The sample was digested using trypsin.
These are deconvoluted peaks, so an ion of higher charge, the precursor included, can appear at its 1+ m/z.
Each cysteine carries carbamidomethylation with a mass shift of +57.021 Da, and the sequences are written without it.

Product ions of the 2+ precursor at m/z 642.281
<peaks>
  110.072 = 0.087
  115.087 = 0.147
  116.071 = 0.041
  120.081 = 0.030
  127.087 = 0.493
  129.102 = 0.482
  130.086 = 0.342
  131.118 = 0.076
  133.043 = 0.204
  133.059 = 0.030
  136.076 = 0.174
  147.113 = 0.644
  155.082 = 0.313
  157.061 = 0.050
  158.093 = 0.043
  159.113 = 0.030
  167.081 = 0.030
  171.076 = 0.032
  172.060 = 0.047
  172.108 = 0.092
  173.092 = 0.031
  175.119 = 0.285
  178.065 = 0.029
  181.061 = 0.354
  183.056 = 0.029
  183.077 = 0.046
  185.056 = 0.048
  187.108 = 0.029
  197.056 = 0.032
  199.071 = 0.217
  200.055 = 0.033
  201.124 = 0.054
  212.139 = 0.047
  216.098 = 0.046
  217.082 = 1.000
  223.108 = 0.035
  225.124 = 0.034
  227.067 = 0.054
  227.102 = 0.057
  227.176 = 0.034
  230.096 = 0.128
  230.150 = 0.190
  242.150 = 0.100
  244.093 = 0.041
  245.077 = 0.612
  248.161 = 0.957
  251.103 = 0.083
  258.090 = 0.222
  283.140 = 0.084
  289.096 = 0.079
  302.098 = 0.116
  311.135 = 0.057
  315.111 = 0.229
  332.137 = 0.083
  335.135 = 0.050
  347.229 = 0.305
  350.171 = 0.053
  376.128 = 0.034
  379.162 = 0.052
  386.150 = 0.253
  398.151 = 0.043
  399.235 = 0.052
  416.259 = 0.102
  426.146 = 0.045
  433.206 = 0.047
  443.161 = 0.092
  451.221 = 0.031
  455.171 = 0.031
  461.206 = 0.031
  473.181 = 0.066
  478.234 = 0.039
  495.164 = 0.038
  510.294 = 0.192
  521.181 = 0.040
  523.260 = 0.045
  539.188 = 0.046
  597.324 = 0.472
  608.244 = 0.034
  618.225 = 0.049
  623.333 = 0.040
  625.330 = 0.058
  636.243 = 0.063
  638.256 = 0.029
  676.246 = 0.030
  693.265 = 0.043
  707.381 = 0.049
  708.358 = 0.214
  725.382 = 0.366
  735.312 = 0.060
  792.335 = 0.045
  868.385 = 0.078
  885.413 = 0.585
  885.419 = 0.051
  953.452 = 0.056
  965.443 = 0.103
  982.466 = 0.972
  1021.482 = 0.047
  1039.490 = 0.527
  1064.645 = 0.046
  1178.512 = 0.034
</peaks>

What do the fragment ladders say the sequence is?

Since the precursor at m/z 642.281 has charge 2+, its neutral mass is 1282.547 Da.

In the y series, reading runs from the C-terminus and begins at water plus a proton (19.018):
y1 147.113: +128.095 = K
y2 248.161: +101.048 = T
y3 347.229: +99.068 = V
y4 510.294: +163.065 = Y
y5 597.324: +87.030 = S
y6 725.382: +128.058 = Q
y7 885.413: +160.031 = C(+57.02)
y8 982.466: +97.053 = P
y9 1039.490: +57.024 = G
Step from the last y ion to MH+: 244.06 = maybe D + E; order not shown

b series, N-terminal end first, starting from the mass of a proton (1.007):
b2 245.077: +244.070 = maybe D + E, or M(+15.99) + P; order not shown
b3 302.098: +57.021 = G

So far the sequence reads [gap 244.070]GPCQSYVTK, with masses in place of the unread parts.

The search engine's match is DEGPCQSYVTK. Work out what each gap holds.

244.070 Da is DE, whose residues add up to 244.070.
Peptide mass: 1282.550 Da (calculated).

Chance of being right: 0.99
Labelled peaks:
y1 147.113
y2 248.161
y3 347.229
y4 510.294
y5 597.324
y6 725.382
y7 885.413
y8 982.466
y9 1039.490
b2 245.077
b3 302.098
y1-H2O 129.102
y1-NH3 130.086
y2-H2O 230.150
y6-NH3 708.358
y7-NH3 868.385
y8-NH3 965.443
y9-H2O 1021.482
b2-H2O 227.067
a2 217.082
GP-CO internal 127.087
GP internal 155.082
VT internal 201.124
QS internal 216.098
SY-CO internal 223.108
PC-CO internal 230.096
SY internal 251.103
PC internal 258.090
CQ internal 289.096
GPC internal 315.111
SYV internal 350.171
CQS internal 376.128
QSY internal 379.162
PCQ internal 386.150
SYVT internal 451.221
PCQS internal 473.181
CQSY internal 539.188
PCQSY internal 636.243
PCQSYV internal 735.312
imm C(cam) 133.043
imm Y 136.076